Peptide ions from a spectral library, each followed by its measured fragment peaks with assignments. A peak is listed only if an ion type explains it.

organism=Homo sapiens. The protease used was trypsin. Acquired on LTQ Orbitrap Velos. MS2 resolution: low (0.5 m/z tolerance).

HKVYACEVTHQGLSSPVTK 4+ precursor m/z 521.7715
'300.09' '21' b5(2+); '416.27' '29' b7(2+); '433.02' '100' b11(3+); '444.24' '46' y4; '445.22' '9' y4 iso1; '458.62' '55' y9(2+); '465.64' '20' b8(2+); '531.24' '16' y5; '575.87' '36' b10-H2O(2+); '577.90' '65' y11(2+);
'584.66' '77' b10(2+); '599.23' '17' b5; '600.30' '28' y6-H2O; '618.26' '73' y6; '619.13' '31' y6 iso1; '627.24' '38' y12(2+); '677.13' '16' b12(2+); '691.94' '63' y13(2+); '713.31' '29' y7-H2O; '731.28' '12' y7;
'734.04' '16' b13(2+); '743.29' '41' y14(2+); '788.31' '56' y8; '789.30' '24' y8 iso1
Est. probability: 99%